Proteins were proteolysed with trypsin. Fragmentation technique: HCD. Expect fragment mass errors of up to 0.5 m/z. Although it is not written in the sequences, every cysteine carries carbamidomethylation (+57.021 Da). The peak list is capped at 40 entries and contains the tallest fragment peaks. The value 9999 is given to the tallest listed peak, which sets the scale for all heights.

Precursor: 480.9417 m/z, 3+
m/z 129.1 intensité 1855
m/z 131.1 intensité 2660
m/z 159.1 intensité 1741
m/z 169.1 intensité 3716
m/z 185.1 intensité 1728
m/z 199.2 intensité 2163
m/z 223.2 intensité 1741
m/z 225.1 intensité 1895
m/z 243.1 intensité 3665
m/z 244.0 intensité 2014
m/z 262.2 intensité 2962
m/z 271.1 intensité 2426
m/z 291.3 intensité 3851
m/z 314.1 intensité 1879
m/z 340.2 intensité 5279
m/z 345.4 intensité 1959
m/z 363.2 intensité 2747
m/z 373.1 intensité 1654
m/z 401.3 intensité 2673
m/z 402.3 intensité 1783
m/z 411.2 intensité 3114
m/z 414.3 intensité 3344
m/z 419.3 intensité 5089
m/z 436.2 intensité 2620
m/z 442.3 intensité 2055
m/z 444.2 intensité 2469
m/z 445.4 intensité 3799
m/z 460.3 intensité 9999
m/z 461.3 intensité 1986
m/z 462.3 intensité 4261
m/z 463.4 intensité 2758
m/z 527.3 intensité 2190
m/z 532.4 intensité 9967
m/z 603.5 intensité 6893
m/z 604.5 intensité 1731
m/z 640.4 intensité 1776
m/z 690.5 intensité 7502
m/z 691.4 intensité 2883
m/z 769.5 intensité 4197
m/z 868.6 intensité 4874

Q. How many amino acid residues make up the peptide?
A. It has 12 residues.

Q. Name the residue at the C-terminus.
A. Lysine, i.e. K.

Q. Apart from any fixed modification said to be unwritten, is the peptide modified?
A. None to report.

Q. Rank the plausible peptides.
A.
  YLHLLEVIPTDK, very strong, 99%

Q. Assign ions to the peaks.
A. 262.2 [y2] | 363.2 [y3] | 460.3 [y4] | 401.3 [y7++] | 414.3 [b3] | 527.3 [b4] | 640.4 [b5] | 769.5 [b6] | 868.6 [b7] | 129.1 [y1-H2O] | 442.3 [y4-H2O] | 461.3 [y4 13C]